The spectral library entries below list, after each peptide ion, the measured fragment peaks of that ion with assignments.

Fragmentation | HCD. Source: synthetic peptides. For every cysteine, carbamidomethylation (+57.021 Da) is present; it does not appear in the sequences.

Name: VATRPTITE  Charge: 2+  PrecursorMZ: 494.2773
130.050 3 y1-18
143.118 10 a2
148.061 46 y1
171.113 23 b2
215.139 1 internal TI
231.098 7 y2-18
249.108 98 y2
272.160 1 b3
356.228 3
361.221 3 b7-18^2
362.191 3 y3
370.227 6 b7^2
371.215 1
397.749 2
398.241 2
402.740 3
406.753 4
411.745 20 b8-18^2
420.751 48 b8^2
428.262 12 b4
467.259 2
476.267 10
485.272 69 precursor-18^2
560.293 10 y5
626.362 7 b6
640.378 1
670.387 2
695.421 4
711.451 5 a7
716.393 3 y6
721.434 6 b7-18
723.407 1
739.446 100 b7
741.426 2
796.471 3
799.433 2 y7-18
817.442 42 y7
822.483 6 b8-18
840.494 46 b8
870.467 1 y8-18
888.479 14 y8
Confidence in the match: 99%

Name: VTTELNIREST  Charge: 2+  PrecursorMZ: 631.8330
120.066 6 y1
120.081 5
128.107 8
129.102 9
136.076 6
148.060 4
173.128 40 a2
180.102 25
183.113 10 b2-18
201.123 61 b2
203.103 9 internal TT
207.098 9 y2
219.150 4
231.098 22 internal TE
233.165 16
242.150 4
244.100 19
246.097 3
260.160 3
261.127 47
261.159 9
263.123 8
284.160 29 b3-18
295.111 10
314.135 3 internal TTE-18
318.130 3 y3-18
332.145 4 internal TTE
336.141 5 y3
344.181 6 internal TEL
370.143 30
371.190 5
372.142 7
372.198 6
389.203 4
395.192 5
403.220 5 a4
413.203 16 b4-18
424.190 34
425.193 53
426.187 14
431.213 17 b4
443.237 6
445.230 8 internal TTEL
463.241 4
472.245 5 y8-18^2
479.234 4
480.235 8
492.241 45 y4
504.761 4
508.276 5
513.764 14
514.258 7
516.302 6 a5
518.182 5
522.769 53 y9-18^2
526.285 7 b5-18
528.239 9
528.788 9 b9^2
531.775 40 y9^2
542.282 4
544.296 10 b5
554.293 9
555.229 4
556.233 35
557.229 17
563.298 5 b10-18^2
564.288 22
567.270 8
572.305 11 b10^2
573.294 5 y10-18^2
582.299 15 y10^2
600.814 5
601.286 3
604.818 8
605.324 30 y5
605.811 5
613.286 7
613.824 92
622.293 24
622.836 28
623.325 15 precursor-17^2
623.816 4
641.313 4 b6-17
658.340 6 b6
719.368 79 y6
771.426 7 b7
832.452 70 y7
927.527 8 b8
943.488 8 y8-18
953.441 7
961.495 43 y8
982.428 4
983.427 12
1017.523 5
1044.531 6 y9-18
1056.567 10 b9
1062.542 100 y9
1143.599 4 b10
1145.580 4 y10-18
1163.590 20 y10
Confidence in the match: 99%

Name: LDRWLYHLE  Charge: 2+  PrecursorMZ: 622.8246
110.072 4 Imm-H
148.061 2 y1
155.762 1
186.123 1
214.119 1
251.150 2 internal HL
261.145 17 y2
278.746 2
301.130 1 internal YH
371.231 1
385.221 2 b3
397.172 1
398.204 15 y3
478.760 20
492.757 76 b7^2
508.770 18 y7^2
535.302 13
549.299 100 b8^2
557.273 1 y8-18^2
557.782 1
558.303 6
561.267 9 y4
566.287 1 y8^2
571.307 1
583.315 1
594.288 3
599.830 2
600.329 2
600.797 2
605.213 3
605.311 2
613.315 2
613.820 26 precursor-18^2
614.813 3
615.291 1
618.494 2
618.984 1
627.206 2
684.384 10 b5
819.439 1
847.447 18 b6
860.429 1 y6
919.467 1
984.505 17 b7
1032.533 2
Confidence in the match: 99%